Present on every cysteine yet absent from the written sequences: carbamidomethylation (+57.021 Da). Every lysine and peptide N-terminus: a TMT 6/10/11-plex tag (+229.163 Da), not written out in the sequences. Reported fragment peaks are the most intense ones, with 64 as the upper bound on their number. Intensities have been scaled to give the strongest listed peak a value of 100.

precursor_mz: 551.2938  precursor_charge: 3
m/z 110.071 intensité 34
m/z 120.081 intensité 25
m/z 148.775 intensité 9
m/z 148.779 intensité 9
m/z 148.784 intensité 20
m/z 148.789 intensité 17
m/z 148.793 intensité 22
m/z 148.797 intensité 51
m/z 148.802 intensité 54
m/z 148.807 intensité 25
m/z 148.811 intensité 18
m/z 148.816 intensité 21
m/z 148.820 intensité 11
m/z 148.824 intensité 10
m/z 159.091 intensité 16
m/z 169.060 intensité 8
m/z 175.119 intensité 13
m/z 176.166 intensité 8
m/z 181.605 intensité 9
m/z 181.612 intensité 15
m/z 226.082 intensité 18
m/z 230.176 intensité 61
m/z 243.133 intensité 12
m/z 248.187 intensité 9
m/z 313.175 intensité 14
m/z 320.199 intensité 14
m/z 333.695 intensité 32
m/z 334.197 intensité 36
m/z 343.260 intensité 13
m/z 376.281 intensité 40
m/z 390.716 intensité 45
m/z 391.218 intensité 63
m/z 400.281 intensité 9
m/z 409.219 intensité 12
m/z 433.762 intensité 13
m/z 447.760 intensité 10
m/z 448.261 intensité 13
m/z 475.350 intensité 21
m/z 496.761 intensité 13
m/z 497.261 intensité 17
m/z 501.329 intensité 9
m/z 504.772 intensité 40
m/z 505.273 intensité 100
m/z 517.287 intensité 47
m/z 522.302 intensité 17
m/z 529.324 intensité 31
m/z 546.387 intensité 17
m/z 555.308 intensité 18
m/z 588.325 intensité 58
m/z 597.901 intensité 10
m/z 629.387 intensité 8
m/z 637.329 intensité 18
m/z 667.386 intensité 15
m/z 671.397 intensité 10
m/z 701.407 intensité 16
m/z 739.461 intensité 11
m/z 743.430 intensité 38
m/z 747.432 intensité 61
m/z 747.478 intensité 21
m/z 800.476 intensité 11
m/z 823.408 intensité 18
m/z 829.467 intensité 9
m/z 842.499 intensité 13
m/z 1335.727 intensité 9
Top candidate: SAEALQWDLSFR (high)
PTMs: only the fixed ones; Chemical formula: C72[13C]4H115N18[15N]O22; Calculated monoisotopic mass: 1650.8569 Da; Precursor mass error: +1.6 ppm; Protein: Ribonuclease E (rne, P21513); Protein positions: 176-187; Protein's organism: Escherichia coli; Measured neutral mass: 1650.860 Da; Order not shown by the fragments: S1-L5, S10-F11
Peak labels: 120.081 -> Imm-F, 159.091 -> Imm-W, 175.119 -> y1, 409.219 -> y3, 505.273 -> y4-17, 522.302 -> y4, 637.329 -> y5, 701.407 -> b5, 823.408 -> y6, 829.467 -> b6

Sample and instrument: The sample comes from Escherichia coli. Recorded for this sample: strain: DH5-alpha; material: cell lysate digest; medium: LB broth. Digestion protease: trypsin. How were the spectra acquired? On Orbitrap Fusion, using HCD.